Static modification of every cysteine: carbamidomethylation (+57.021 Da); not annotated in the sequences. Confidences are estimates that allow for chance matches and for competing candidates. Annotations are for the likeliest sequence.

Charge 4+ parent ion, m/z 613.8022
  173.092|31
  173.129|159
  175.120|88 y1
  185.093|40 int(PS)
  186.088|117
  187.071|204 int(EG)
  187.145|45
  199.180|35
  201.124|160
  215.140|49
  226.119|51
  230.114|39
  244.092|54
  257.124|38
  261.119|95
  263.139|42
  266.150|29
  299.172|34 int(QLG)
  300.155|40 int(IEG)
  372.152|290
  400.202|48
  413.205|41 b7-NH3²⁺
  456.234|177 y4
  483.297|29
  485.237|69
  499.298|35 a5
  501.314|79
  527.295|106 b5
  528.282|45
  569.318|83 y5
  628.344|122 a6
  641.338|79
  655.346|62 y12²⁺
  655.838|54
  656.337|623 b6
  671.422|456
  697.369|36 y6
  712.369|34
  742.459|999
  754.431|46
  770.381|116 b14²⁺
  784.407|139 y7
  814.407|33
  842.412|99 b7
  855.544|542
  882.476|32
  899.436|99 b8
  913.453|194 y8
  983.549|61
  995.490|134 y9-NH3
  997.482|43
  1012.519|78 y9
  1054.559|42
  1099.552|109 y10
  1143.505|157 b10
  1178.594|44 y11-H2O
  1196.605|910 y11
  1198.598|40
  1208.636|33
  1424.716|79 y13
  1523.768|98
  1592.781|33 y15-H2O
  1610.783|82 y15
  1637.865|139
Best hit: RIEGAEWGEDLPSVESQLGSHR (confident)
Modified residues: none | Calculated monoisotopic mass: 2451.1779 Da | Precursor error: +0.7 ppm | Matched intensity: 48% | Source protein: Plectin (pleca, A0A8M9P1W1) | Position in protein: 740-761 | Neutral mass: 2451.180 Da

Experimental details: Taxonomy: Danio rerio. Homogenized mandible tissue protein (200 µg) digested by FASP with LysC and trypsin, C18 desalted; nanoUPLC 180 min reversed-phase gradient on Q Exactive HF, positive ESI, Top15 data-dependent HCD. The sample: material: regenerating mandible tissue. Enzyme used for proteolysis: trypsin. Measured on Q Exactive HF. Fragment peaks have been charge-reduced to 1+ wherever their charge could be determined.